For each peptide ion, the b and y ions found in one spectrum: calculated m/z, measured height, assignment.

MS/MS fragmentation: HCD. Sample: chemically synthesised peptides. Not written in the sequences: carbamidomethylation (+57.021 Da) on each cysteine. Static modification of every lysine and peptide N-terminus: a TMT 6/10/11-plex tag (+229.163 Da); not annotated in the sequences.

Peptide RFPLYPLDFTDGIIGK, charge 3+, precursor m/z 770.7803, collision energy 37
273.694 1 y3++
358.747 3 y5++
372.242 7 b4++
376.276 12 y1+
386.271 7 b1+
433.297 69 y2+
453.774 18 b5++
502.300 19 b6++
533.340 3 b2+
546.381 71 y3+
558.842 11 b7++
616.355 100 b8++
659.465 8 y4+
689.890 12 b9++
702.900 1 y11++
716.487 33 y5+
740.414 7 b10++
743.477 7 b4+
797.927 32 b11++
826.438 32 b12++
831.514 18 y6+
882.980 6 b13++
889.500 10 y14++
906.540 18 b5+
932.561 12 y7+
939.522 2 b14++
1079.630 9 y8+
1116.677 2 b7+
1194.657 5 y9+
1231.704 12 b8+
1307.741 1 y10+
1378.772 1 b9+
1404.794 2 y11+
1594.847 2 b11+
1651.868 3 b12+

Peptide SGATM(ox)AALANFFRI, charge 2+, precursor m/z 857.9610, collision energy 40
132.102 2 y1+
288.203 25 y2+
317.202 82 b1+
374.224 75 b2+
435.271 21 y3+
445.261 100 b3+
546.308 84 b4+
582.340 18 y4+
693.344 21 b5+
696.383 18 y5+
764.381 16 b6+
767.420 39 y6+
835.418 34 b7+
880.504 20 y7+
948.502 14 b8+
951.541 36 y8+
1019.539 7 b9+
1022.578 39 y9+

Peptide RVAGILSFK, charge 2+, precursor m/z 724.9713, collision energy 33
376.276 100 y1+
386.271 97 b1+
485.340 17 b2+
523.344 38 y2+
556.377 13 b3+
610.376 57 y3+
613.398 10 b4+
723.460 42 y4+
726.482 19 b5+
839.566 20 b6+
893.566 25 y6+
926.598 14 b7+
964.603 39 y7+
1063.671 74 y8+
1073.667 22 b8+

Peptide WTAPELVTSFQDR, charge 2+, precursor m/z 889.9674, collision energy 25
175.119 87 y1+
290.146 3 y2+
416.250 82 b1+
418.204 3 y3+
517.297 59 b2+
565.273 4 y4+
588.334 100 b3+
596.304 3 y10++
652.305 7 y5+
685.387 1 b4+
753.353 13 y6+
814.430 23 b5+
852.421 10 y7+
927.514 19 b6+
965.505 18 y8+
1026.582 23 b7+
1094.548 3 y9+
1127.630 9 b8+
1191.600 89 y10+
1214.662 5 b9+
1262.638 32 y11+
1361.730 3 b10+
1363.685 56 y12+
1489.789 2 b11+
1604.816 30 b12+